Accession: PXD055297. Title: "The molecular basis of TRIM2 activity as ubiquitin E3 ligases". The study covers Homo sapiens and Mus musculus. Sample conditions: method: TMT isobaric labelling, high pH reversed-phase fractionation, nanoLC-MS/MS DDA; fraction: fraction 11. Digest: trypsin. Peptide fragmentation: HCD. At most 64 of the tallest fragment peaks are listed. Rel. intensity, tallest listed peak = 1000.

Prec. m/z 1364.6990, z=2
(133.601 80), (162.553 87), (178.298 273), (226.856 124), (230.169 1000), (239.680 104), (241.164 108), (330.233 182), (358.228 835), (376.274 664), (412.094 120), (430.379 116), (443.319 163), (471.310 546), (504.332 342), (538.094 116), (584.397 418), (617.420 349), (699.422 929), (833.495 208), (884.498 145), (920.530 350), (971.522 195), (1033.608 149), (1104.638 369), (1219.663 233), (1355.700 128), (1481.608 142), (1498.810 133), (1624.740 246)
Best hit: [TMT6plex]-QLLDQGSSQC[Carbamidomethyl]YDALSSELQK[TMT6plex] - 99%
Mods: a TMT 6/10/11-plex tag on the N-terminus, carbamidomethylation on C10 and a TMT 6/10/11-plex tag on K20; Theoretical neutral mass: 2727.3791 Da; Precursor mass error: +1.6 ppm; Backbone bonds with an ion: 14 of 19; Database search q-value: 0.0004; Protein: Dihydroxyacetone phosphate acyltransferase (Gnpat, P98192); Residues: 608-627; Species: Mus musculus; Neutral mass: 2727.383 Da
Fragment matches:
* 230.169 = cleaved tag
* 330.233 = a1
* 358.228 = b1
* 376.274 = y1
* 443.319 = a2
* 471.310 = b2
* 504.332 = y2
* 584.397 = b3
* 617.420 = y3
* 699.422 = b4
* 833.495 = y5
* 884.498 = b6
* 920.530 = y6
* 971.522 = b7
* 1033.608 = y7
* 1104.638 = y8
* 1219.663 = y9
* 1355.700 = p-H2O²⁺
* 1624.740 = b12